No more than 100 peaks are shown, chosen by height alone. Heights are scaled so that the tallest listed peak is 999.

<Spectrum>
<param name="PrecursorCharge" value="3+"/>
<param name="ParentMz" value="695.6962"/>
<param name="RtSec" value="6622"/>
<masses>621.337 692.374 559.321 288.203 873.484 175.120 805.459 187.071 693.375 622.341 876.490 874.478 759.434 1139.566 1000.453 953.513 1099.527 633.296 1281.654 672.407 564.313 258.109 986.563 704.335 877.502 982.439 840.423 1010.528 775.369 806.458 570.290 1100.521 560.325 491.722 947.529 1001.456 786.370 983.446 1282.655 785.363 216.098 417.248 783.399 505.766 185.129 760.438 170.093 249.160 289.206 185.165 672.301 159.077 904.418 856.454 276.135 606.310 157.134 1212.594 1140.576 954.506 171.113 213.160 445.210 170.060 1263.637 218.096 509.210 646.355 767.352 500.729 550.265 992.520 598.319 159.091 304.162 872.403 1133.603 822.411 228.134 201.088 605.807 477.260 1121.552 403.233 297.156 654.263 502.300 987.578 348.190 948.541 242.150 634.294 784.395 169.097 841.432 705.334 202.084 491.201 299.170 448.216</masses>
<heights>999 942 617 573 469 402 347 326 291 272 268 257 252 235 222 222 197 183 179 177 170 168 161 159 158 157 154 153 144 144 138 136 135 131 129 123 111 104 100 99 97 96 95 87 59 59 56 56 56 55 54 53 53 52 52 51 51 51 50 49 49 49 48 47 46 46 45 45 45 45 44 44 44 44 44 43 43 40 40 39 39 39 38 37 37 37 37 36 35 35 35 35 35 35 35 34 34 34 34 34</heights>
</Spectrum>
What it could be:
#1 EGNAHYLSQVLNSIGVDLR | near certain
Mods: none
Formula: C90H145N27O30
Error: +0.8 ppm
Share of listed intensity explained: 37%
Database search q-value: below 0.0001
Source protein: Molybdopterin binding domain (Pden_1980, A1B3H8)
Residues: 24-42
Labelled peaks: y1 +R (175.120), y2 +L (288.203), y3 +D (403.233), y4 +V (502.300), y5 +G (559.321), y6 +I (672.407), y7 +S (759.434), y8 +N (873.484), y9 +L (986.563), b2 +EG (187.071), b5 +NAH (509.210), b7 +YL (785.363), b8 +S (872.403), b9 +Q (1000.453), b9^2+ (500.729), b10 +V (1099.527), b10^2+ (550.265), b11 +L (1212.594), y8-NH3 (856.454), b5-H2O (491.201), b6-H2O (654.263), b7-H2O (767.352), b9-H2O (982.439), b9-H2O^2+ (491.722), b15-H2O^2+ (783.399), a2 (159.077), y2 M+1 (289.206), y5 M+1 (560.325), y7 M+1 (760.438), b9-H2O M+1 (983.446), b9 M+1 (1001.456)

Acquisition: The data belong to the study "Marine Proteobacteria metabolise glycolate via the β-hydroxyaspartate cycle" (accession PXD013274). The sample material stems from Paracoccus denitrificans PD1222. The study asks how marine Proteobacteria assimilate glyoxylate derived from glycolate, and proposes the β-hydroxyaspartate cycle. The proteome of Paracoccus denitrificans grown on glycolate was compared with growth on succinate, with four replicate cultures per carbon source. Recorded for this sample: strain: PD1222; material: cells; time: mid-exponential phase; extract: SDS lysate, tryptic peptides (SP3). For digestion, trypsin was used. The spectra were recorded on Q Exactive.